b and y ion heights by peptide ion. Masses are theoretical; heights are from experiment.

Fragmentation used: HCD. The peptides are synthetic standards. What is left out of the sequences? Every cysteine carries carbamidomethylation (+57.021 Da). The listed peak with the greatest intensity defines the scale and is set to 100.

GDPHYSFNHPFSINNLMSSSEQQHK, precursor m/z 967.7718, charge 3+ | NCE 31
147.113 (9.3) = y1
270.108 (5.3) = b3
284.172 (37.9) = y2
407.167 (33.0) = b4
412.230 (9.7) = y3
528.220 (8.1) = b9²⁺
531.238 (4.4) = y9²⁺
540.289 (20.0) = y4
570.231 (22.3) = b5
576.747 (4.2) = b10²⁺
657.263 (5.6) = b6
669.331 (13.7) = y5
693.797 (7.0) = b12²⁺
701.823 (5.3) = y12²⁺
750.339 (7.4) = b13²⁺
756.363 (23.0) = y6
758.365 (4.5) = y13²⁺
804.331 (4.4) = b7
807.360 (5.7) = b14²⁺
843.396 (34.8) = y7
864.382 (17.3) = b15²⁺
918.374 (14.1) = b8
920.924 (12.5) = b16²⁺
923.941 (21.5) = y16²⁺
930.428 (100.0) = y8
986.444 (6.1) = b17²⁺
992.471 (9.5) = y17²⁺
1049.492 (4.2) = y18²⁺
1055.433 (26.6) = b9
1061.468 (90.1) = y9
1123.026 (4.1) = y19²⁺
1166.542 (22.8) = y20²⁺
1174.552 (20.7) = y10
1248.074 (17.2) = y21²⁺
1288.595 (20.0) = y11
1299.554 (3.9) = b11
1316.604 (4.1) = y22²⁺
1402.638 (25.0) = y12
1499.670 (4.5) = b13
1515.722 (7.5) = y13
1602.754 (10.4) = y14
1846.875 (11.6) = y16

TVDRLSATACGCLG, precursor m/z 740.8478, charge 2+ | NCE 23
189.123 (37.0) = y2
201.123 (13.6) = b2
349.154 (13.1) = y3
406.175 (17.0) = y4
422.730 (4.5) = b8²⁺
472.251 (6.1) = b4
538.264 (19.7) = b10²⁺
566.206 (38.9) = y5
566.774 (6.3) = b11²⁺
585.336 (13.1) = b5
637.243 (24.4) = y6
646.790 (40.2) = b12²⁺
672.367 (37.7) = b6
703.332 (15.2) = b13²⁺
738.291 (20.2) = y7
743.405 (53.4) = b7
809.328 (13.1) = y8
844.452 (57.0) = b8
896.360 (5.8) = y9
915.489 (100.0) = b9
1075.520 (53.7) = b10
1132.542 (48.5) = b11
1280.572 (17.8) = y12
1292.572 (62.3) = b12

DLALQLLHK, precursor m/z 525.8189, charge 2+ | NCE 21
147.113 (27.6) = y1
229.118 (79.7) = b2
284.172 (33.0) = y2
300.155 (79.8) = b3
319.703 (1.1) = y5²⁺
376.245 (12.0) = y6²⁺
397.256 (15.3) = y3
411.763 (100.0) = y7²⁺
413.239 (21.5) = b4
468.305 (32.0) = y8²⁺
510.340 (24.5) = y4
541.298 (8.6) = b5
638.398 (54.1) = y5
654.382 (14.5) = b6
751.482 (61.8) = y6
767.466 (12.9) = b7
822.520 (86.1) = y7
904.525 (23.5) = b8

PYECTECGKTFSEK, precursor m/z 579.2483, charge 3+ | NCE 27
147.113 (18.0) = y1
261.123 (30.9) = b2
276.155 (4.6) = y2
306.155 (0.7) = y5²⁺
363.187 (7.6) = y3
370.203 (1.6) = y6²⁺
390.166 (15.2) = b3
398.714 (2.4) = y7²⁺
478.729 (18.9) = y8²⁺
510.256 (6.3) = y4
543.250 (6.3) = y9²⁺
550.197 (5.3) = b4
563.221 (0.5) = b9²⁺
593.774 (11.1) = y10²⁺
611.304 (16.3) = y5
613.744 (1.5) = b10²⁺
651.244 (4.2) = b5
673.789 (46.3) = y11²⁺
687.279 (1.4) = b11²⁺
730.795 (5.4) = b12²⁺
738.311 (100.0) = y12²⁺
780.287 (7.2) = b6
795.316 (3.6) = b13²⁺
796.420 (10.7) = y7
819.842 (92.0) = y13²⁺
940.318 (1.7) = b7
956.451 (11.1) = y8
997.339 (0.9) = b8
1085.493 (3.6) = y9
1125.434 (0.9) = b9
1186.541 (3.8) = y10
1226.482 (0.6) = b10
1346.572 (2.1) = y11

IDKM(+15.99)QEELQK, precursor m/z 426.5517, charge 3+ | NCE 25
147.113 (3.8) = y1
194.631 (0.1) = y3²⁺
229.118 (3.0) = b2
252.628 (0.1) = b4²⁺
259.153 (0.1) = y4²⁺
275.171 (1.8) = y2
316.657 (0.4) = b5²⁺
357.213 (0.2) = b3
381.179 (1.1) = b6²⁺
387.703 (0.1) = y6²⁺
388.255 (3.2) = y3
445.700 (1.1) = b7²⁺
461.221 (0.8) = y7²⁺
502.242 (0.6) = b8²⁺
504.249 (0.2) = b4
517.298 (4.7) = y4
525.268 (20.1) = y8²⁺
566.271 (0.7) = b9²⁺
582.782 (100.0) = y9²⁺
632.307 (0.5) = b5
646.341 (2.5) = y5
761.350 (0.3) = b6
774.399 (1.9) = y6
890.392 (1.5) = b7
921.435 (3.2) = y7
1003.477 (0.3) = b8

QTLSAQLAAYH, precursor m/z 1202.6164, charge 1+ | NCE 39
156.077 (100.0) = y1
230.114 (23.2) = b2
319.140 (34.7) = y2
343.198 (12.2) = b3
390.177 (11.4) = y3
430.230 (4.9) = b4
461.214 (8.7) = y4
501.267 (8.8) = b5
574.298 (2.2) = y5
629.325 (4.3) = b6

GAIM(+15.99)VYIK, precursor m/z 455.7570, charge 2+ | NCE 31
129.066 (18.5) = b2
147.113 (40.4) = y1
242.150 (17.8) = b3
260.197 (27.2) = y2
389.185 (6.7) = b4
391.728 (37.0) = y6²⁺
423.260 (28.2) = y3
427.246 (1.7) = y7²⁺
488.254 (5.6) = b5
522.329 (44.5) = y4
651.317 (4.1) = b6
669.364 (100.0) = y5
764.401 (1.0) = b7
782.448 (39.8) = y6

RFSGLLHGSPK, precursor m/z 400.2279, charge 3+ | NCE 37
147.113 (26.1) = y1
196.108 (3.2) = b3²⁺
244.166 (62.5) = y2
263.143 (24.7) = y5²⁺
304.177 (4.6) = b2
319.685 (1.7) = y6²⁺
331.198 (14.1) = y3
388.219 (19.6) = y4
391.209 (6.8) = b3
406.232 (33.5) = b7²⁺
434.743 (30.3) = b8²⁺
448.230 (93.5) = b4
478.259 (9.1) = b9²⁺
525.278 (17.5) = y5
526.785 (0.9) = b10²⁺
561.314 (85.0) = b5
638.362 (2.7) = y6
674.398 (100.0) = b6
811.457 (1.7) = b7

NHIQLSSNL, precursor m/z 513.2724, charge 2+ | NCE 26
132.102 (33.3) = y1
246.145 (29.7) = y2
247.130 (4.3) = b4²⁺
252.109 (21.0) = b2
303.672 (7.7) = b5²⁺
333.177 (13.2) = y3
347.188 (34.9) = b6²⁺
365.193 (30.7) = b3
390.704 (2.3) = b7²⁺
420.209 (7.3) = y4
447.725 (2.9) = b8²⁺
493.252 (64.6) = b4
533.293 (2.9) = y5
606.336 (100.0) = b5
661.352 (0.8) = y6
693.368 (54.9) = b6
780.400 (22.0) = b7
894.443 (51.8) = b8

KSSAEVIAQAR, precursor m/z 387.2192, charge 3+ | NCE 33
175.119 (100.0) = y1
216.134 (2.6) = b2
223.130 (2.1) = y4²⁺
246.156 (13.1) = y2
279.672 (1.8) = y5²⁺
374.215 (30.2) = y3
445.252 (88.9) = y4
503.246 (24.0) = b5
558.336 (24.3) = y5
602.314 (27.0) = b6
657.404 (1.8) = y6
715.398 (3.2) = b7

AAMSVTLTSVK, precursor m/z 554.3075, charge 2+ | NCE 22
143.081 (21.4) = b2
147.113 (23.2) = y1
274.122 (19.8) = b3
333.213 (5.1) = y3
361.154 (18.0) = b4
434.261 (15.9) = y4
460.222 (13.0) = b5
483.270 (84.7) = y9²⁺
518.789 (3.9) = y10²⁺
547.345 (15.7) = y5
648.393 (91.1) = y6
747.461 (43.3) = y7
834.493 (100.0) = y8
965.534 (50.8) = y9

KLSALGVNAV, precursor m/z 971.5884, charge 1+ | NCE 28
400.255 (14.1) = b4
513.340 (67.5) = b5
570.361 (31.5) = b6
572.340 (12.9) = y6
669.429 (100.0) = b7
783.472 (46.0) = b8
854.509 (69.6) = b9

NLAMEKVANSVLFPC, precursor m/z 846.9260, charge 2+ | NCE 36
179.048 (30.6) = y1
228.134 (10.2) = b2
276.101 (100.0) = y2
299.171 (9.7) = b3
423.170 (7.9) = y3
430.212 (2.5) = b4
529.769 (0.7) = b10²⁺
536.254 (0.7) = y4
559.254 (2.6) = b5
687.349 (2.0) = b6
786.418 (4.7) = b7
857.455 (2.2) = b8
971.498 (1.0) = b9
1006.503 (0.5) = y9
1058.530 (1.8) = b10
1157.598 (0.8) = b11